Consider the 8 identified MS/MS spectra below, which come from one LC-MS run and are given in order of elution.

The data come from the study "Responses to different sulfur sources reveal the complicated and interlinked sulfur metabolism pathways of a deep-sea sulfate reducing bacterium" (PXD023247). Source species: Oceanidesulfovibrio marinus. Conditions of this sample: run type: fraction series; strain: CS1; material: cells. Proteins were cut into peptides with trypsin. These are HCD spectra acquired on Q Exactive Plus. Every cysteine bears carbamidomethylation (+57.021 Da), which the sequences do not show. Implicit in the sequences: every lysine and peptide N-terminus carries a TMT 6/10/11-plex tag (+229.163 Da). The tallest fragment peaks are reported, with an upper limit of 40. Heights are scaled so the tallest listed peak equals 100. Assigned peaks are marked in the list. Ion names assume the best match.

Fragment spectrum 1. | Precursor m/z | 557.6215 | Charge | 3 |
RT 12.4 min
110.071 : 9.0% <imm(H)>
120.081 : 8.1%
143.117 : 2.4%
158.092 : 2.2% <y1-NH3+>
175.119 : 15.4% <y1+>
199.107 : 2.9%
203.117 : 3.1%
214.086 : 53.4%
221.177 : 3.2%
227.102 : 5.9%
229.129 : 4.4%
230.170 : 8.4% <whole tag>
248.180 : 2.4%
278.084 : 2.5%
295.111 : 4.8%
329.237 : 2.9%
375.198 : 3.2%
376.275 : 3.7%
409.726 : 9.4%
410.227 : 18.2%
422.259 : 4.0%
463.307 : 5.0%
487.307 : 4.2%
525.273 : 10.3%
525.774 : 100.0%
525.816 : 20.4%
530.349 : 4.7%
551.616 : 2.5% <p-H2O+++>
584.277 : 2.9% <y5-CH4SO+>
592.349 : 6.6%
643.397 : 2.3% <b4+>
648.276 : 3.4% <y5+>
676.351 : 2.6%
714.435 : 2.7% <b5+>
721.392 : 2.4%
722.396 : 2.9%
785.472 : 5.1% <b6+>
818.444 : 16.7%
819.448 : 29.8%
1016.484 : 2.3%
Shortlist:
  TALQAAHTPNM[Oxidation]DR [90%]

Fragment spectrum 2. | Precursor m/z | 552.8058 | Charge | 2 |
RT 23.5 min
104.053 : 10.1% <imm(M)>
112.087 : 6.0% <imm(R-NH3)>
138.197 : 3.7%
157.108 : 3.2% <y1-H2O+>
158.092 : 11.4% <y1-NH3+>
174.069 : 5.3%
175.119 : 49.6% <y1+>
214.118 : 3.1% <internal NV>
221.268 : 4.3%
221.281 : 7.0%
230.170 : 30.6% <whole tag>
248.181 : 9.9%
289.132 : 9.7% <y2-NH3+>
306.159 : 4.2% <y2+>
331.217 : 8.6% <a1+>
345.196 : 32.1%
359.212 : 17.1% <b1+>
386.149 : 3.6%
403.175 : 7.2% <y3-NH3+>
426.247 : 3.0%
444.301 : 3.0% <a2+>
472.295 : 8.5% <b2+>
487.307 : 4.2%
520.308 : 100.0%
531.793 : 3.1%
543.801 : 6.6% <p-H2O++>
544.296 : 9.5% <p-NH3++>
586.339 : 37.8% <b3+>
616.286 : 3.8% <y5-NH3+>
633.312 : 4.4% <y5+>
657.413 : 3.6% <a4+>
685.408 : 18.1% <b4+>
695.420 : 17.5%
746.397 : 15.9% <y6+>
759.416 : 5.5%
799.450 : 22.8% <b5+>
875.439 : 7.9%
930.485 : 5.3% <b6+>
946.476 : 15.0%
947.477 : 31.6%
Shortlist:
  ELNVNMR [99%]

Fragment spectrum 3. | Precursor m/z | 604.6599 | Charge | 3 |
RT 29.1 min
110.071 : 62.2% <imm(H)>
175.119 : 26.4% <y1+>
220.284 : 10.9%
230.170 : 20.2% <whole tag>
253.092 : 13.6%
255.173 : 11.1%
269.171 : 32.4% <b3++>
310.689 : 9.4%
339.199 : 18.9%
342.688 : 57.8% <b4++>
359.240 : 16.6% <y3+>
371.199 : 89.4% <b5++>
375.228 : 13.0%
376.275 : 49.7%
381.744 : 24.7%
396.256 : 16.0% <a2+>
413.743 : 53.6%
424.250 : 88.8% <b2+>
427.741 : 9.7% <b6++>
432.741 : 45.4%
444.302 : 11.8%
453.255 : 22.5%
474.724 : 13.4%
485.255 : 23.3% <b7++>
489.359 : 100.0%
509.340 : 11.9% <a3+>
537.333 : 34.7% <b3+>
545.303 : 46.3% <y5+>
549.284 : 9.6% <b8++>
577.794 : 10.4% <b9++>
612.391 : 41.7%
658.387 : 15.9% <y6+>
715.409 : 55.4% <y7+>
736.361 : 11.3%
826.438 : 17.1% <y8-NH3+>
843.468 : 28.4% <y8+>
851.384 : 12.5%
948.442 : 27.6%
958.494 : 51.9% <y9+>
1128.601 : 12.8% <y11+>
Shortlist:
  GHIM[Oxidation]GIDQGLGEAIR [99%]

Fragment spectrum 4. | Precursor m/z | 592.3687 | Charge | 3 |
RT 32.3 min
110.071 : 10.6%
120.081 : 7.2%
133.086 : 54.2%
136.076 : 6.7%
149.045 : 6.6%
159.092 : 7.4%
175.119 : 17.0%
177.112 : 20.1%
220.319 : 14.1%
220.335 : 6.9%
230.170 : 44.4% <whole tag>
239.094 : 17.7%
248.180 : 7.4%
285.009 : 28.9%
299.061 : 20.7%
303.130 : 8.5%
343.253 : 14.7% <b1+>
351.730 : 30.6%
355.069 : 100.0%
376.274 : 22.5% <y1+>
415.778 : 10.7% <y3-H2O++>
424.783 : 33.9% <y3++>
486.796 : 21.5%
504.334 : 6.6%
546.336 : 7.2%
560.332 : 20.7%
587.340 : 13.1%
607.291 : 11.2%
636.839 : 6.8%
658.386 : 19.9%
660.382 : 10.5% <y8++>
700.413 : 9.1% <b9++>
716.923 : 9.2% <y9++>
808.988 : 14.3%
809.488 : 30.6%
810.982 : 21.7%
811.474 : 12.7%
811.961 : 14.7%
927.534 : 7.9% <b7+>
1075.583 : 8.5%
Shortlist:
  LLAGEVDKDK [90%]

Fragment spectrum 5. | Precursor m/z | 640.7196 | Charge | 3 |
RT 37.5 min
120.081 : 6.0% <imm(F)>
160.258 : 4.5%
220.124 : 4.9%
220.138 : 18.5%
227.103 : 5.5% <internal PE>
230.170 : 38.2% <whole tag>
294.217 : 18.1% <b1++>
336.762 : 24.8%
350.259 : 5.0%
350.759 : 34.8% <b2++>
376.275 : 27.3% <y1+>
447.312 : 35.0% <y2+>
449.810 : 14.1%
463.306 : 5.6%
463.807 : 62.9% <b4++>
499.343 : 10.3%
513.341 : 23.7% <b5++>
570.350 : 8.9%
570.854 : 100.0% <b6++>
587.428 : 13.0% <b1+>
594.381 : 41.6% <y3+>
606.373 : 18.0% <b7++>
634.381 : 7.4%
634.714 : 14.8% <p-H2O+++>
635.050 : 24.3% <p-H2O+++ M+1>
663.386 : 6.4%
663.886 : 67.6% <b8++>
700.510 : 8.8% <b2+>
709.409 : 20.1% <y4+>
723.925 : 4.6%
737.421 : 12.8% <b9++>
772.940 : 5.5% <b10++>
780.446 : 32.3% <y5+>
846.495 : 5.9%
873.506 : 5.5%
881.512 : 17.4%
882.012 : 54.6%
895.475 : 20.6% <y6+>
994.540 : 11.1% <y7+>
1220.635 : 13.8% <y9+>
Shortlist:
  KLPEVDADFAK [99%]

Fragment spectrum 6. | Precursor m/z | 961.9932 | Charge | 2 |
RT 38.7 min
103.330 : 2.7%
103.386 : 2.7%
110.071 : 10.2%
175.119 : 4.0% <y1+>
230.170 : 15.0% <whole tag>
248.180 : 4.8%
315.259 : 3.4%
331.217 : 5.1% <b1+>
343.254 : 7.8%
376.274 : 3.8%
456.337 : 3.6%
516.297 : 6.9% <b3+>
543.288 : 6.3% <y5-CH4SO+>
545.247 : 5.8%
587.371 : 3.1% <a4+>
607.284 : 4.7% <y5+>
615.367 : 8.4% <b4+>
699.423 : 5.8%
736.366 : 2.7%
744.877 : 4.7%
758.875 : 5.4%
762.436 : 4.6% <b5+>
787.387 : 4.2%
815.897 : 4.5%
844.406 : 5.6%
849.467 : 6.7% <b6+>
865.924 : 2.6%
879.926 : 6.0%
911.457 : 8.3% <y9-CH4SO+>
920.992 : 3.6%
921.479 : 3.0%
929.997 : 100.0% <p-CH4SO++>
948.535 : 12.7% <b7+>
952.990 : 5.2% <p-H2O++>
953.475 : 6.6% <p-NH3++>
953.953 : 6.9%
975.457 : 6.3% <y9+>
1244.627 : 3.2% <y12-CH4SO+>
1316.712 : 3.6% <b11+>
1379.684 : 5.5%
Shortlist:
  TGQVFSVPVGDEVM[Oxidation]GR [99%]

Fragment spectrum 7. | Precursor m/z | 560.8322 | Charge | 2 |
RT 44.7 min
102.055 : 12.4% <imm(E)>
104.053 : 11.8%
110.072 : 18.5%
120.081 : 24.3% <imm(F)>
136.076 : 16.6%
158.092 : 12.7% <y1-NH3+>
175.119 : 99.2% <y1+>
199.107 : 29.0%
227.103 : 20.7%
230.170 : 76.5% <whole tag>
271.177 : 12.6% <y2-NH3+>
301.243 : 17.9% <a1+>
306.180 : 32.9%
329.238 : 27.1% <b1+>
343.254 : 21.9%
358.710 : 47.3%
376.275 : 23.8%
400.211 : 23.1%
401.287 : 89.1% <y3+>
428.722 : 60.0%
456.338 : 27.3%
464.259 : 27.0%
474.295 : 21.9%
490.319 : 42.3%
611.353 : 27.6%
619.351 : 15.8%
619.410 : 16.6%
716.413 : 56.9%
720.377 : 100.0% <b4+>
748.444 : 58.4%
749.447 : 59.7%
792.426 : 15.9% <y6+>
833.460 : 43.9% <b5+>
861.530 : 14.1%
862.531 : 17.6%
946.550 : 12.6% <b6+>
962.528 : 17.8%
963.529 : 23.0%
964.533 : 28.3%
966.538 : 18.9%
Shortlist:
  VFEDLIR [95%]

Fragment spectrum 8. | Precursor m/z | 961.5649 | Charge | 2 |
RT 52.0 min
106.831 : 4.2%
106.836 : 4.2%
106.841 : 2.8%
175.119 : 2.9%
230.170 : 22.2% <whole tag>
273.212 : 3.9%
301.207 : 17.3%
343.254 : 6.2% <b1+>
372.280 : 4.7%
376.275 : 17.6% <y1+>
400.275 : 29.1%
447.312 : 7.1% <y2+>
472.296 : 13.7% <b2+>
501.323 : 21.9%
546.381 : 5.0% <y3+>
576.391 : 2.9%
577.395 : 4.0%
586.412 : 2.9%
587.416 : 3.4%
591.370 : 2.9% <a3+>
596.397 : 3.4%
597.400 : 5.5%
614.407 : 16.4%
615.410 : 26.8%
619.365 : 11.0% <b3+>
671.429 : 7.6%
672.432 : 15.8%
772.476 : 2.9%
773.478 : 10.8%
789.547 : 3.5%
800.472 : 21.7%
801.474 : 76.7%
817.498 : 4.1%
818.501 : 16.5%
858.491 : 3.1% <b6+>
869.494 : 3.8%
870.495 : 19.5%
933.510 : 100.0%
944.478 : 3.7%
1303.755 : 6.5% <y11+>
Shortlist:
  LEFPAAFGSQVVAK [90%]